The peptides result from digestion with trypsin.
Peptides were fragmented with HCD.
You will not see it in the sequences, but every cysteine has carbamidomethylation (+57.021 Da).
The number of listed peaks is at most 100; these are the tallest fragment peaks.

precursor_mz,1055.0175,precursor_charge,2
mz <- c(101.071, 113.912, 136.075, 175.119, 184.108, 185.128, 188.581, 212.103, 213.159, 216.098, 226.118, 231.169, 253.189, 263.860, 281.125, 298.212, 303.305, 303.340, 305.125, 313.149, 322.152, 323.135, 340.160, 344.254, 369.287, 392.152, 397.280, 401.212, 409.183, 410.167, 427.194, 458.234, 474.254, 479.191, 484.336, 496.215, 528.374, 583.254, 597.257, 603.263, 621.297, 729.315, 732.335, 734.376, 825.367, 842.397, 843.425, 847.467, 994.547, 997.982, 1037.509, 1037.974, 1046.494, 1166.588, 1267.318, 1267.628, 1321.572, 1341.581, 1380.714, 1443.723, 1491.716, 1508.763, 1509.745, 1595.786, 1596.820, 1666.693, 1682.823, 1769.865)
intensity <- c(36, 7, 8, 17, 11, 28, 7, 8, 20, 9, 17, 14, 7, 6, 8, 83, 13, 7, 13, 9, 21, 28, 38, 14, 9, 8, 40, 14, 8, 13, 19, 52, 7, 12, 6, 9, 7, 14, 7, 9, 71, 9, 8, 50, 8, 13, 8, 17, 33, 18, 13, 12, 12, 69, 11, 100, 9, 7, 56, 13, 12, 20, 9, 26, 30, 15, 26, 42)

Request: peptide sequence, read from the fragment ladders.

The precursor m/z of 1055.0175 at charge 2+ translates to a neutral mass of 2108.020 Da.

From a start of water plus a proton (19.018), the y ions read from the C-terminal end:
y1 175.119: +156.101 = R
y3 401.212: +226.093 = a gap that may be E + P (this step gives no order)
y4 458.234: +57.022 = G
y5 621.297: +163.063 = Y
y6 734.376: +113.079 = L/I
y7 847.467: +113.091 = L/I
y8 994.547: +147.080 = F
y10 1166.588: +172.041 = a gap that may be D + G (this step gives no order)
y11 1267.628: +101.040 = T
y12 1380.714: +113.086 = L/I
y13 1508.763: +128.049 = Q
y14 1595.786: +87.023 = S
y15 1682.823: +87.037 = S
y16 1769.865: +87.042 = S
Last y -> MH+ (whole peptide): 339.16 = an unresolved gap

b series, N-terminal residue first, counted from a proton (1.007):
b2 212.103: +211.096 = a gap that may be N + P (this step gives no order)
b3 340.160: +128.057 = Q
b4 427.194: +87.034 = S
b(n) 729.315: +302.121 = an unresolved gap
b(n) 842.397: +113.082 = L/I

From these steps alone: [gap 211.096]QSSSQLT[gap 172.041]FLLYG[gap 226.093]R. Leu and Ile weigh the same, so both are written L.

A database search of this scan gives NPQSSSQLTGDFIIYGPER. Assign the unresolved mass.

211.096 = NP (calculated 211.096)
172.041 = GD (calculated 172.048)
226.093 = PE (calculated 226.095)
The whole peptide comes to 2108.017 Da, against 2108.020 measured.

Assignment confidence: 0.99
Assignments: 1267.628 y11; 621.297 y5; 1166.588 y10; 1380.714 y12; 458.234 y4; 734.376 y6; 1769.865 y16; 340.160 b3; 101.071 imm. Q; 994.547 y8; 323.135 b3-NH3; 1595.786 y14; 1682.823 y15; 322.152 b3-H2O; 1508.763 y13; 427.194 b4; 997.982 y18^2; 175.119 y1; 226.118 internal PQ; 847.467 y7; 583.254 b6-H2O; 401.212 y3; 410.167 b4-NH3; 842.397 b8; 1046.494 precursor-NH3^2; 184.108 a2; 496.215 b5-H2O; 216.098 internal QS; 729.315 b7; 313.149 internal PQS; 212.103 b2; 136.075 imm. Y; 825.367 b8-NH3; 409.183 b4-H2O